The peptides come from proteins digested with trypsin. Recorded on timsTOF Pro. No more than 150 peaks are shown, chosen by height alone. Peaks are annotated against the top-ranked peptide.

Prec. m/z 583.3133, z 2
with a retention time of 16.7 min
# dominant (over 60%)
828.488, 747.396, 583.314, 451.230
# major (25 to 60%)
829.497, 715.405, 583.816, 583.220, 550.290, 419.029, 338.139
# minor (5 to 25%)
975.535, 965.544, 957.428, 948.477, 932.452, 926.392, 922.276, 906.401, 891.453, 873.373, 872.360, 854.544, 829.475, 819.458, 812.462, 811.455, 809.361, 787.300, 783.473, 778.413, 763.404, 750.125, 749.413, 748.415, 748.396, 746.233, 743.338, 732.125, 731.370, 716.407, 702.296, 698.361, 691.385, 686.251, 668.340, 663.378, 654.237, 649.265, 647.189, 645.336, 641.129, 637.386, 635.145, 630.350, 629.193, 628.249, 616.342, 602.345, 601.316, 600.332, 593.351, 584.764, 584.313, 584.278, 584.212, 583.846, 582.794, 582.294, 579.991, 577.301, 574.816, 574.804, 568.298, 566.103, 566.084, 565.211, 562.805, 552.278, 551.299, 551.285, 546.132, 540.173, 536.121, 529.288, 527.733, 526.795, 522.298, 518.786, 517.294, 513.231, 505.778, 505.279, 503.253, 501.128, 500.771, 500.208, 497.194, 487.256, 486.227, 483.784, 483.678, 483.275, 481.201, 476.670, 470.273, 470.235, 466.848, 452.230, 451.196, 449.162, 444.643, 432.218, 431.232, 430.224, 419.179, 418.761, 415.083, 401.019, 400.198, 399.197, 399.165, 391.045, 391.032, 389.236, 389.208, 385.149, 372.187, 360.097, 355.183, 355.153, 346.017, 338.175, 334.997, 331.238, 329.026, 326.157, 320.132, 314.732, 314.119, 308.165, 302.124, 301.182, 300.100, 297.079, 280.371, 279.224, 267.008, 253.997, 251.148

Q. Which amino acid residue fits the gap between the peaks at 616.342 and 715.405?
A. The observed gap, 99.063, agrees with the residue mass of valine (V), 99.068.

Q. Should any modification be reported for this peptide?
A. Affirmative: acetylation on the N-terminus.

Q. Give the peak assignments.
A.
m/z 389.208: y4
m/z 503.253: y5 +N
m/z 616.342: y6 +L
m/z 715.405: y7 +V
m/z 828.488: y8 +L
m/z 965.544: y9 +H
m/z 483.275: y9++
m/z 526.795: y10++ +S
m/z 338.139: b3 +(+42.01)-ASH
m/z 451.230: b4 +L
m/z 550.290: b5 +V
m/z 663.378: b6 +L
m/z 891.453: b8 +NN
m/z 948.477: b9 +G
m/z 372.187: y4-NH3
m/z 486.227: y5-NH3
m/z 811.455: y8-NH3
m/z 320.132: b3-H2O
m/z 522.298: a5
m/z 574.804: p-NH3++
m/z 583.314: p++
m/z 399.197: internal-LNNG
m/z 452.230: b4 13C
m/z 583.816: p++ 13C
m/z 716.407: y7 13C
m/z 829.497: y8 13C

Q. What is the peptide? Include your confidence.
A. (+42.01)-ASHLVLNNGAK
Match confidence: high, 99%

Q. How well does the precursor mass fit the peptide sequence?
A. We calculate m/z 583.3198, so the error is -11.2 ppm.

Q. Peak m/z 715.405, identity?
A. Identity of m/z 715.405: y7 - the last 7 residues (VLNNGAK), charge 1+.

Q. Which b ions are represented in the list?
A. b3, b4, b5, b6, b8 and b9.

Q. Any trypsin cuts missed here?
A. None.